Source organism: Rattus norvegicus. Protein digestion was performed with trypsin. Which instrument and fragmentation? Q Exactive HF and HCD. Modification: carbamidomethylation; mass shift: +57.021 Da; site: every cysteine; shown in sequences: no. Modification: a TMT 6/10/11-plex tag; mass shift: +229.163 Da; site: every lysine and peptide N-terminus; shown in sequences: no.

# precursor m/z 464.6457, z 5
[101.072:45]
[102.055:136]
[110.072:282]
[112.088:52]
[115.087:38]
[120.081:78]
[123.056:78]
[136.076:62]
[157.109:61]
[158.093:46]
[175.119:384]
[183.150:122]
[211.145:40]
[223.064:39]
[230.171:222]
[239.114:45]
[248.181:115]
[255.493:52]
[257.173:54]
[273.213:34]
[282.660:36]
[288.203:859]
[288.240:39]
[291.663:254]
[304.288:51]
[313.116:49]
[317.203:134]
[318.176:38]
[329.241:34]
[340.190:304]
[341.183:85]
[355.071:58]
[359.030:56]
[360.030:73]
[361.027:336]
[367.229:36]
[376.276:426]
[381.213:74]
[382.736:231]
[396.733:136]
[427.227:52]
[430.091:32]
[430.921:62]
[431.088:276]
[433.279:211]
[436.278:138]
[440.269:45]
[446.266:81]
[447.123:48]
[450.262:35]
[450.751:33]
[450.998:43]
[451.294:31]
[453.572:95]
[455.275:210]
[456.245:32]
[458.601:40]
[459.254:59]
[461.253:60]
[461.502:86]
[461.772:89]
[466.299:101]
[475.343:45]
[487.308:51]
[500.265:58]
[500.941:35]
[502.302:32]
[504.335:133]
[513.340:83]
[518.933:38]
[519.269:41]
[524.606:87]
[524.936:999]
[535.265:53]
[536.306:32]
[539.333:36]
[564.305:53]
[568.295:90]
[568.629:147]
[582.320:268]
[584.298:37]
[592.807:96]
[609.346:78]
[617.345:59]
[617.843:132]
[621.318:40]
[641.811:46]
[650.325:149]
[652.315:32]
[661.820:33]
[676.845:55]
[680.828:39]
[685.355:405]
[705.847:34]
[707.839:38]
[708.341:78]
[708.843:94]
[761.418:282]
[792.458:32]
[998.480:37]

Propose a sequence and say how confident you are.
  HTNPIVEN[+0.9840]GQTHPCQK, probability 98%

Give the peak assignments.
376.276 → y1
340.190 → b4²⁺
761.418 → y4
110.072 → imm H
582.320 → b3
291.663 → b3²⁺
230.171 → whole tag
650.325 → y9²⁺
102.055 → imm E
396.733 → b5²⁺
504.335 → y2
592.807 → y8²⁺
568.295 → b8²⁺
446.266 → b6²⁺
381.213 → y4²⁺
500.265 → y6²⁺
487.308 → y2-NH3
641.811 → y9-NH3²⁺
101.072 → imm Q
584.298 → y8-NH3²⁺
367.229 → b1
282.660 → b3-H2O²⁺
450.262 → b2-H2O
792.458 → b5

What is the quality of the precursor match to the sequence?
The calculated value is m/z 464.6441, and the resulting error is +3.4 ppm.

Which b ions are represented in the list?
b1, b3, b4, b5, b6 and b8.

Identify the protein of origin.
Transportin 3 (Tnpo3, D4AAM0), residues 621 to 636.

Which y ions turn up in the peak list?
y1, y2, y4, y6, y8 and y9.